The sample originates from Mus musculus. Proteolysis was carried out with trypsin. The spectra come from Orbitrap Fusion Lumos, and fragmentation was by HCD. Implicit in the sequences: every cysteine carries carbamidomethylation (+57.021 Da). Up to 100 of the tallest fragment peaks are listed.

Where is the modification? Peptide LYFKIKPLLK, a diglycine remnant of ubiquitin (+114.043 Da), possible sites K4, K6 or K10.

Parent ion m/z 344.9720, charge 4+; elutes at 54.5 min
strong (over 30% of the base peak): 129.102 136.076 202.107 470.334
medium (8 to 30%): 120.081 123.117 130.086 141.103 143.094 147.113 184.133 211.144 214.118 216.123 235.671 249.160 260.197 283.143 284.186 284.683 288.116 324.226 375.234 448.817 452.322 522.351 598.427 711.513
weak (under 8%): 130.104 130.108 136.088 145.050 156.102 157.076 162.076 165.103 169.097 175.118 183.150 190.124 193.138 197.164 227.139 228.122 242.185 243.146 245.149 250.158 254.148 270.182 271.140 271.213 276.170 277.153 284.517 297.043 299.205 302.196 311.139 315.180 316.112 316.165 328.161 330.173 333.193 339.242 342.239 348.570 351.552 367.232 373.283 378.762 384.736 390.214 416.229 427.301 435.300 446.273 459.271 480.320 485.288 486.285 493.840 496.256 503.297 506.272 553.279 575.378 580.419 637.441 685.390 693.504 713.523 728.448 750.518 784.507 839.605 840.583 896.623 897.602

The signal assigned to y5 at 598.427 and y6 at 711.513 is compatible with K4 and not with K6. It is K4, and not K10, that fits y1 at 147.113, y2 at 260.197 and y4 at 470.334. Localized to K4: LYFK[+114.0429]IKPLLK.

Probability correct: 99%
Assigned peaks: {"120.081": "imm. F", "129.102": "y1-18", "130.086": "y1-17", "130.104": "y1-18 isotope", "136.076": "imm. Y", "147.113": "y1", "235.671": "y4^2", "242.185": "y2-18", "249.160": "a2", "260.197": "y2", "277.153": "b2", "324.226": "int. PLL", "339.242": "int. IKP", "373.283": "y3", "452.322": "y4-18", "470.334": "y4", "503.297": "int. FK[+114.0429]I", "553.279": "int. YFK[+114.0429]", "598.427": "y5", "711.513": "y6"}